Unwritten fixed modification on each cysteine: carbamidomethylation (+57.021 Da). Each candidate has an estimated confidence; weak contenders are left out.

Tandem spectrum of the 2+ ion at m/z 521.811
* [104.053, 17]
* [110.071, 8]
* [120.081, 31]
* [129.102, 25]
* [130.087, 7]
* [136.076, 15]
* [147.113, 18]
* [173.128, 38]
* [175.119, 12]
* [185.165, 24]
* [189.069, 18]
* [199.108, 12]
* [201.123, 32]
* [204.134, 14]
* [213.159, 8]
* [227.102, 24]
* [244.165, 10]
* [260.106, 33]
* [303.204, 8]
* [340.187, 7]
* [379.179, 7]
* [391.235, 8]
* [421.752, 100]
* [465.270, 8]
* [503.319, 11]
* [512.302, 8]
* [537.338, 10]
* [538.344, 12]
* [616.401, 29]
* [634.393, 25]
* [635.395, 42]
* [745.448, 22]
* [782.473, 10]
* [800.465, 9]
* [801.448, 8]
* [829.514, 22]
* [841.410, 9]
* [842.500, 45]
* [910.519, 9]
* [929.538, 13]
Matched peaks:
  147.113 y1
  204.134 y2
  303.204 y3
  503.319 y5
  616.401 y6
  745.448 y7
  842.500 y8
  421.752 y8^2
  929.538 y9
  465.270 y9^2
  201.123 b2
  129.102 y1-H2O
  130.087 y1-NH3
  173.128 a2
  185.165 internal IV-CO
  199.108 internal PE-CO
  213.159 internal IV
  227.102 internal PE
  340.187 internal PEI
Candidates, best first:
  ISPEISIVGK 99%
Monoisotopic mass: 1041.6070 Da | Bonds covered: 8 of 9 | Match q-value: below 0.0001 | Observed mass: 1041.607 Da | Residues whose order the peaks leave open: S6-I7

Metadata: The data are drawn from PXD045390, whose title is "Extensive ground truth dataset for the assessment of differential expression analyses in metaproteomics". The peptides result from digestion with trypsin. These are HCD spectra acquired on Orbitrap Exploris 480.